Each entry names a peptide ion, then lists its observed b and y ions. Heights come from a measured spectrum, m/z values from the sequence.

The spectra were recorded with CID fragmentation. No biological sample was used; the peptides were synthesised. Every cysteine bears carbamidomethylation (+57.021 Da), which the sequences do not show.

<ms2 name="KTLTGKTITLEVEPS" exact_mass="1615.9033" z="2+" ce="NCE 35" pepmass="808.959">
<mz_values>230.150 332.145 343.234 422.269 431.214 444.282 501.303 529.334 560.256 587.322 593.856 629.398 637.846 643.390 673.340 694.388 707.911 730.446 744.911 756.438 774.388 843.530 887.472 944.578 988.520 1057.662 1116.615 1173.636 1186.704 1274.684 1285.773 1387.768 1414.815 1488.816</mz_values>
<intensity_values>1 27 21 3 35 23 15 24 32 8 56 74 8 114 13 117 1000 20 18 180 24 99 3 45 9 148 5 19 128 14 234 13 561 25</intensity_values>
<label>"b2" "y3" "b3" "b8²⁺" "y4" "b4" "b5" "b10²⁺" "y5" "y11²⁺" "b11²⁺" "b6" "y12²⁺" "b12²⁺" "y6" "y13²⁺" "b13²⁺" "b7" "y14²⁺" "b14²⁺" "y7" "b8" "y8" "b9" "y9" "b10" "y10" "y11" "b11" "y12" "b12" "y13" "b13" "y14"</label>
</ms2>

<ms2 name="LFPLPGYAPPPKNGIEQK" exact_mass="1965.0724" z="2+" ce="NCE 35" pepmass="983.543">
<mz_values>358.213 404.214 471.297 517.298 554.311 568.349 574.320 625.371 671.362 688.362 699.872 725.398 748.399 781.940 788.434 816.457 846.461 853.467 859.471 910.491 913.510 927.001 956.524 1010.563 1053.577 1107.616 1150.630 1178.653 1278.724 1341.716 1392.767 1398.738 1449.789 1495.790 1562.873 1608.874 1691.916 1705.927 1819.974</mz_values>
<intensity_values>29 5 22 6 25 8 15 11 18 25 11 18 427 25 62 20 7 1000 244 36 33 85 60 59 10 727 6 158 14 22 4 33 8 267 12 10 27 13 4</intensity_values>
<label>"b3" "y3" "b4" "y4" "y10²⁺" "b5" "y5" "b6" "y12²⁺" "y6" "y13²⁺" "b14²⁺" "y14²⁺" "b15²⁺" "b7" "y7" "b16²⁺" "y16²⁺" "b8" "b17²⁺" "y8" "y17²⁺" "b9" "y9" "b10" "y10" "b11" "y11" "b12" "y12" "b13" "y13" "b14" "y14" "b15" "y15" "b16" "y16" "b17"</label>
</ms2>

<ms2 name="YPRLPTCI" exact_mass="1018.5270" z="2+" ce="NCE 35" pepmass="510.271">
<mz_values>261.123 292.133 314.184 364.708 380.213 393.180 417.224 428.739 444.723 490.233 530.309 603.317 627.361 728.409 759.418 856.471 888.440</mz_values>
<intensity_values>26 284 6 85 6 36 102 310 1000 271 281 90 53 368 148 100 206</intensity_values>
<label>"b2" "y2" "b5²⁺" "b6²⁺" "y6²⁺" "y3" "b3" "y7²⁺" "b7²⁺" "y4" "b4" "y5" "b5" "b6" "y6" "y7" "b7"</label>
</ms2>

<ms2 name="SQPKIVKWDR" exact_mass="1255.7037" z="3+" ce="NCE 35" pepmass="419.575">
<mz_values>175.119 216.098 221.126 238.616 277.668 290.146 302.664 313.151 327.203 352.198 391.250 408.740 441.246 472.787 476.225 484.290 541.803 554.330 585.343 604.320 653.398 703.389 781.493 816.473 944.568</mz_values>
<intensity_values>261 1000 3 47 5 77 62 40 22 49 48 102 8 112 614 28 222 60 30 181 65 128 29 249 7</intensity_values>
<label>"y1" "b2" "b4²⁺" "y3²⁺" "b5²⁺" "y2" "y4²⁺" "b3" "b6²⁺" "y5²⁺" "b7²⁺" "y6²⁺" "b4" "y7²⁺" "y3" "b8²⁺" "b9²⁺" "b5" "y9²⁺" "y4" "b6" "y5" "b7" "y6" "y7"</label>
</ms2>

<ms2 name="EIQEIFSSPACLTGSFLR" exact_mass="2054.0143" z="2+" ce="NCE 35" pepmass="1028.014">
<mz_values>288.203 371.193 435.271 500.235 522.303 561.292 579.325 613.319 648.324 680.373 721.858 760.388 778.401 793.457 842.922 847.420 906.951 934.452 953.487 963.493 1024.524 1031.504 1102.542 1121.577 1208.609 1262.572 1295.641 1375.656 1442.710 1476.704 1533.725 1555.794 1620.757 1684.836 1767.826 1812.895 1880.910</mz_values>
<intensity_values>2 40 31 78 26 6 128 130 9 131 2 127 7 76 3 122 39 164 104 3 1 1 20 1000 435 19 397 32 420 43 8 41 17 22 6 1 19</intensity_values>
<label>"y2" "b3" "y3" "b4" "y4" "y10²⁺" "y5" "b5" "y12²⁺" "y6" "y13²⁺" "b6" "y14²⁺" "y7" "y15²⁺" "b7" "y16²⁺" "b8" "y8" "y17²⁺" "y9" "b9" "b10" "y10" "y11" "b11" "y12" "b12" "y13" "b13" "b14" "y14" "b15" "y15" "b16" "y16" "b17"</label>
</ms2>

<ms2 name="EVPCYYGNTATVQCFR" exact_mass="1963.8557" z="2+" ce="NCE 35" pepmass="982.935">
<mz_values>322.187 326.171 482.218 486.202 491.742 577.275 610.277 649.265 709.345 740.338 810.393 812.328 868.880 869.350 881.430 918.414 1084.440 1096.520 1153.542 1155.478 1256.525 1316.605 1355.594 1479.669 1483.652 1639.699 1643.683 1736.752 1790.751</mz_values>
<intensity_values>7 1 30 1 1 1 97 7 32 8 56 25 1000 1000 23 5 8 12 58 21 11 43 30 12 9 3 2 3 4</intensity_values>
<label>"y2" "b3" "y3" "b4" "y8²⁺" "y10²⁺" "y4" "b5" "y5" "y12²⁺" "y6" "b6" "y14²⁺" "b7" "y7" "y15²⁺" "b9" "y9" "y10" "b10" "b11" "y11" "b12" "y12" "b13" "y13" "b14" "y14" "b15"</label>
</ms2>

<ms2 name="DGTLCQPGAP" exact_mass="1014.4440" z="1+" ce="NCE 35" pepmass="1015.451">
<mz_values>341.182 387.187 469.241 547.218 629.271 675.277 742.355 772.329 829.351 843.403 900.388 900.424</mz_values>
<intensity_values>17 2 14 8 16 141 7 11 20 5 1000 1000</intensity_values>
<label>"y4" "b4" "y5" "b5" "y6" "b6" "y7" "b7" "b8" "y8" "b9" "y9"</label>
</ms2>

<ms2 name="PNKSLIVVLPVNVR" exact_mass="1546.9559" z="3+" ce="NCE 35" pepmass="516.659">
<mz_values>175.119 212.103 214.119 244.153 274.187 292.679 327.203 340.198 349.221 376.737 388.230 398.756 426.271 427.230 448.290 482.813 487.299 504.832 531.340 540.314 561.374 580.874 584.352 637.895 653.398 668.937 687.429 697.436 725.959 752.466 796.504 851.535 895.572 964.619 1008.656 1450.910</mz_values>
<intensity_values>29 11 5 3 7 219 12 14 78 61 27 18 197 33 19 390 42 25 17 16 22 9 1000 8 70 8 7 125 7 91 64 104 10 52 1 1</intensity_values>
<label>"y1" "b2" "b4²⁺" "y4²⁺" "y2" "y5²⁺" "b6²⁺" "b3" "y6²⁺" "b7²⁺" "y3" "y7²⁺" "b8²⁺" "b4" "y8²⁺" "b9²⁺" "y4" "y9²⁺" "b10²⁺" "b5" "y10²⁺" "b11²⁺" "y5" "b12²⁺" "b6" "y12²⁺" "b13²⁺" "y6" "y13²⁺" "b7" "y7" "b8" "y8" "b9" "y9" "y13"</label>
</ms2>

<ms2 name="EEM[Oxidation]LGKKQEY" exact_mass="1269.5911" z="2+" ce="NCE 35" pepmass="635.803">
<mz_values>182.081 259.092 311.124 348.190 376.701 406.128 433.243 439.182 480.745 506.760 519.212 545.266 567.277 571.282 576.233 695.372 704.328 752.394 832.423 865.478 960.482 1012.513 1089.525 1141.556</mz_values>
<intensity_values>46 167 46 5 27 202 54 166 149 1000 73 831 492 831 68 160 50 816 238 369 142 192 26 8</intensity_values>
<label>"y1" "b2" "y2" "y5²⁺" "y6²⁺" "b3" "y7²⁺" "y3" "b8²⁺" "y8²⁺" "b4" "b9²⁺" "y4" "y9²⁺" "b5" "y5" "b6" "y6" "b7" "y7" "b8" "y8" "b9" "y9"</label>
</ms2>

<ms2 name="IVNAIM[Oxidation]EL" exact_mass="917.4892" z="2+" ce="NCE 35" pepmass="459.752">
<mz_values>132.102 213.160 261.145 327.203 398.240 408.180 511.324 521.264 592.301 658.359 706.344 787.402 805.412</mz_values>
<intensity_values>70 90 230 113 336 1000 972 274 98 586 228 843 40</intensity_values>
<label>"y1" "b2" "y2" "b3" "b4" "y3" "b5" "y4" "y5" "b6" "y6" "b7" "y7"</label>
</ms2>

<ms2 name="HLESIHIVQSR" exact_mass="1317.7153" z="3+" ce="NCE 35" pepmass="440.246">
<mz_values>175.119 234.116 245.143 251.150 262.151 290.658 301.685 359.188 370.214 380.193 390.210 415.730 426.756 465.264 467.225 470.272 489.278 529.293 534.793 572.809 580.309 591.336 602.362 717.368 739.421 830.452 852.505 929.520 939.537 1068.580</mz_values>
<intensity_values>30 15 13 187 41 3 26 1000 328 34 226 345 32 70 56 60 873 59 392 13 319 287 715 155 61 5 4 4 7 1</intensity_values>
<label>"y1" "b4²⁺" "y4²⁺" "b2" "y2" "b5²⁺" "y5²⁺" "b6²⁺" "y6²⁺" "b3" "y3" "b7²⁺" "y7²⁺" "b8²⁺" "b4" "y8²⁺" "y4" "b9²⁺" "y9²⁺" "b10²⁺" "b5" "y10²⁺" "y5" "b6" "y6" "b7" "y7" "b8" "y8" "y9"</label>
</ms2>

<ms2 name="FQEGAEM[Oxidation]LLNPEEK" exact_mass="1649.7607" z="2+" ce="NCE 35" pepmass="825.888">
<mz_values>276.134 276.155 405.177 405.198 421.735 462.198 495.252 502.251 533.235 559.774 595.292 616.294 623.803 662.278 688.324 729.378 752.353 809.313 842.462 922.398 989.497 1035.482 1118.540 1149.525 1189.577 1246.577 1246.598 1375.620 1375.641 1503.700 1504.662</mz_values>
<intensity_values>143 143 78 78 1 11 3 1000 31 1 2 759 13 47 113 228 34 49 144 104 169 418 193 651 49 240 240 323 323 2 57</intensity_values>
<label>"b2" "y2" "b3" "y3" "y7²⁺" "b4" "y8²⁺" "y4" "b5" "y9²⁺" "y10²⁺" "y5" "y11²⁺" "b6" "y12²⁺" "y6" "y13²⁺" "b7" "y7" "b8" "y8" "b9" "y9" "b10" "y10" "b11" "y11" "b12" "y12" "y13" "b13"</label>
</ms2>

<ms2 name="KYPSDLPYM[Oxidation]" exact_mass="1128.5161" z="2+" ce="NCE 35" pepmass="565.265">
<mz_values>166.053 238.629 292.166 296.142 329.117 352.684 389.218 401.211 426.169 476.250 482.742 539.253 591.277 654.280 704.361 741.312 801.414 838.365 964.477 1001.428</mz_values>
<intensity_values>41 1 188 2 68 1 16 12 1000 31 17 170 144 14 838 35 49 469 241 7</intensity_values>
<label>"y1" "b4²⁺" "b2" "b5²⁺" "y2" "b6²⁺" "b3" "b7²⁺" "y3" "b4" "b8²⁺" "y4" "b5" "y5" "b6" "y6" "b7" "y7" "b8" "y8"</label>
</ms2>